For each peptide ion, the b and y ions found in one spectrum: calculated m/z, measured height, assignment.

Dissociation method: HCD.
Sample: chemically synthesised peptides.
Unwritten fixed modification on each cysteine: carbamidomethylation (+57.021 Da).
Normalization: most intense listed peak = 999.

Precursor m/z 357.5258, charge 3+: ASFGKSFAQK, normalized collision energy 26
147.113   440 = y1
159.076   390 = b2
275.171   100 = y2
306.145   50 = b3
346.208   220 = y3
354.706   200 = y6 2+
383.216   809 = y7 2+
456.751   999 = y8 2+
491.261   160 = b5
493.277   190 = y4
500.267   829 = y9 2+
580.309   839 = y5
708.404   160 = y6
725.362   100 = b7
765.425   859 = y7
912.494   30 = y8

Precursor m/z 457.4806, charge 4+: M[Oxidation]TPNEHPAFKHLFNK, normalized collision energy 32
131.081   999 = y2 2+
147.113   949 = y1
249.090   320 = b2
261.156   500 = y2
329.687   559 = y5 2+
367.878   380 = y9 3+
408.224   380 = y3
467.269   240 = y7 2+
494.593   240 = y12 3+
502.787   140 = y8 2+
521.308   300 = y4
526.944   959 = y13 3+
551.314   819 = y9 2+
589.229   100 = b5
619.843   180 = y10 2+
658.367   260 = y5
684.365   200 = y11 2+
741.386   300 = y12 2+
840.436   130 = y14 2+
933.531   110 = y7
1004.568   90 = y8
1101.620   160 = y9

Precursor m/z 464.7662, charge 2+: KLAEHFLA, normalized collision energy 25
203.139   220 = y2
242.186   30 = b2
290.166   60 = b5 2+
313.223   10 = b3
350.207   70 = y3
363.700   549 = b6 2+
420.242   999 = b7 2+
442.266   30 = b4
487.266   50 = y4
579.325   260 = b5
616.309   20 = y5
687.346   130 = y6
726.393   300 = b6
800.430   130 = y7
839.477   10 = b7

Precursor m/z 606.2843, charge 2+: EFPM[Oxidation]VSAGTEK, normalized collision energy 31
147.113   40 = y1
276.155   10 = y2
277.118   30 = b2
377.203   10 = y3
434.225   30 = y4
468.229   999 = y9 2+
505.262   40 = y5
541.763   20 = y10 2+
592.294   150 = y6
691.362   160 = y7
838.398   80 = y8
935.450   150 = y9

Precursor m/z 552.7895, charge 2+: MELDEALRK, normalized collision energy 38
147.113   190 = y1
244.171   20 = y4 2+
261.090   879 = b2
303.214   100 = y2
308.692   20 = y5 2+
366.206   40 = y6 2+
374.174   50 = b3
416.298   110 = y3
422.748   70 = y7 2+
487.269   20 = y8 2+
487.335   410 = y4
489.201   20 = b4
616.378   769 = y5
731.405   919 = y6
844.489   999 = y7
973.531   410 = y8

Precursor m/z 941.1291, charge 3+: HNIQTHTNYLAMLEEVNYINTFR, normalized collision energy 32
175.119   70 = y1
252.109   110 = b2
322.187   30 = y2
365.193   30 = b3
366.183   30 = b6 2+
416.707   40 = b7 2+
423.235   40 = y3
473.728   260 = b8 2+
493.252   40 = b4
537.278   140 = y4
555.260   629 = b9 2+
594.299   40 = b5
611.802   440 = b10 2+
647.320   999 = b11 2+
650.362   150 = y5
699.357   30 = y11 2+
712.841   230 = b12 2+
731.358   40 = b6
769.383   70 = b13 2+
813.425   150 = y6
832.406   20 = b7
833.904   80 = b14 2+
898.425   70 = b15 2+
927.468   350 = y7
946.449   40 = b8
1026.537   220 = y8
1086.513   20 = b18 2+
1109.512   50 = b9
1155.579   230 = y9
1222.596   60 = b10
1284.622   320 = y10
1285.639   200 = y21 2+
1293.633   80 = b11
1397.706   170 = y11
1424.674   40 = b12
1528.746   100 = y12
1537.758   10 = b13
1599.784   90 = y13
1712.868   20 = y14

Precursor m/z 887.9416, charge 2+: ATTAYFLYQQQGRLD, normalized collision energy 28
173.092   140 = b2
247.129   50 = y2
274.140   100 = b3
345.177   250 = b4
460.251   330 = y4
508.240   140 = b5
588.310   230 = y5
655.309   120 = b6
716.369   410 = y6
768.393   60 = b7
844.427   480 = y7
1007.490   999 = y8
1120.575   599 = y9
1267.643   729 = y10
1430.706   340 = y11
1501.743   90 = y12

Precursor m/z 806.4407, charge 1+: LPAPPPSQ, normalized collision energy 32
211.144   40 = b2
234.108   30 = y2
282.181   20 = b3
331.161   130 = y3
379.234   70 = b4
428.214   549 = y4
476.287   30 = b5
525.267   999 = y5
596.304   70 = y6